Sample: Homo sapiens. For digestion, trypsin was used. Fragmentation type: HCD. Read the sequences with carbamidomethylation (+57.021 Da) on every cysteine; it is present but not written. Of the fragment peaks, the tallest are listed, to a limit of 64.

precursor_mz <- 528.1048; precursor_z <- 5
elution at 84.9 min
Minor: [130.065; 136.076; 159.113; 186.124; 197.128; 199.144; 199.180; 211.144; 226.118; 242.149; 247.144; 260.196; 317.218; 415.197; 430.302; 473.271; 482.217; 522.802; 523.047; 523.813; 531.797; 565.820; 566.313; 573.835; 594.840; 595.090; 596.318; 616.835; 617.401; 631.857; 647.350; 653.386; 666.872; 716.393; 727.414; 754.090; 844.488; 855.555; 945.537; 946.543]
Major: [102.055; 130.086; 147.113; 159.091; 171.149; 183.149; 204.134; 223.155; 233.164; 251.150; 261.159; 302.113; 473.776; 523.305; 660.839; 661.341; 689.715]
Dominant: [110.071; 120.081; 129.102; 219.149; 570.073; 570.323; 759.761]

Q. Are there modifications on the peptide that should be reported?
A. None to report.

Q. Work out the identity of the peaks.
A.
| m/z | ion |
|---|---|
| 129.102 | y1-H2O |
| 120.081 | imm. F |
| 759.761 | y20^3 |
| 147.113 | y1 |
| 261.159 | b2 |
| 233.164 | a2 |
| 159.091 | imm. W |
| 689.715 | y18^3 |
| 130.086 | y1-NH3 |
| 102.055 | imm. E |
| 716.393 | y6 |
| 653.386 | b12^2 |
| 616.835 | y10^2 |
| 566.313 | y9^2 |
| 727.414 | y19^3 |
| 473.271 | y8^2 |
| 945.537 | y8 |
| 844.488 | y7 |
| 260.196 | y2 |

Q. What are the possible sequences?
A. IFVPIKGRPAPEVTWTKDNINLK
Match confidence: very strong

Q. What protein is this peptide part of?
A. Titin (TTN, Q8WZ42), residues 21723 to 21745.

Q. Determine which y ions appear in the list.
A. y1, y2, y6, y7, y8, y9, y10, y18, y19 and y20.